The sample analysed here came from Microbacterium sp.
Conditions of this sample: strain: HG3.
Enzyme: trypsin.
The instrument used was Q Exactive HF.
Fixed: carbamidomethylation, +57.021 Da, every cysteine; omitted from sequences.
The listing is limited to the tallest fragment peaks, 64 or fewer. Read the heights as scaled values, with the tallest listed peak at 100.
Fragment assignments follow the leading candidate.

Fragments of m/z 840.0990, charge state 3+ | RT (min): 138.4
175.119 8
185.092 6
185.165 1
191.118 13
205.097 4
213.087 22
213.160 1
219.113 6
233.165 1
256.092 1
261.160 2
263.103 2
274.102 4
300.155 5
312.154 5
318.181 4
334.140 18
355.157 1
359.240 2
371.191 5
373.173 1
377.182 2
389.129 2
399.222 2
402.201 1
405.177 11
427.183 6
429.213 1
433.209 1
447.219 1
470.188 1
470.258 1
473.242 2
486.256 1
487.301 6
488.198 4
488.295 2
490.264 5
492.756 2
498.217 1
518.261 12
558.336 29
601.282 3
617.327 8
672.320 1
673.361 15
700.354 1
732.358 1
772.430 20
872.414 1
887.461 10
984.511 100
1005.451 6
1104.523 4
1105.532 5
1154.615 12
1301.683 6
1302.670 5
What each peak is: 175.119 -> y1 +R, 359.240 -> y3 +LA, 487.301 -> y5 +GA, 558.336 -> y6 +A, 673.361 -> y7 +D, 772.430 -> y8 +V, 887.461 -> y9 +D, 984.511 -> y10 +P, 492.756 -> y10++, 1154.615 -> y12 +GI, 1301.683 -> y13 +F, 219.113 -> b2 +AF, 334.140 -> b3 +D, 405.177 -> b4 +A, 518.261 -> b5 +L, 617.327 -> b6 +V, 732.358 -> b7 +D, 1005.451 -> b10 +SAD, 1104.523 -> b11 +V, 872.414 -> b9-H2O, 191.118 -> a2, 377.182 -> a4, 490.264 -> a5, 185.092 -> int. PD-CO, 185.165 -> int. LV-CO, 205.097 -> int. FG, 213.087 -> int. PD, 213.160 -> int. LV, 233.165 -> int. LF-CO, 256.092 -> int. DSA-H2O, 261.160 -> int. LF, 263.103 -> int. FD, 274.102 -> int. DSA, 300.155 -> int. DAL, 312.154 -> int. PDV, 318.181 -> int. LFG, 373.173 -> int. VDSA, 389.129 -> int. DSAD, 399.222 -> int. DALV, 427.183 -> int. PDVD, 498.217 -> int. PDVDA, 1105.532 -> b11 iso1
Proposed peptides:
1) AFDALVDSADVLFGIPDVDAGALAR | secure, 99%
Modifications: none
Elemental formula: C113H176N28O37
Error: +0.0 ppm
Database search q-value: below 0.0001
Neutral mass: 2517.275 Da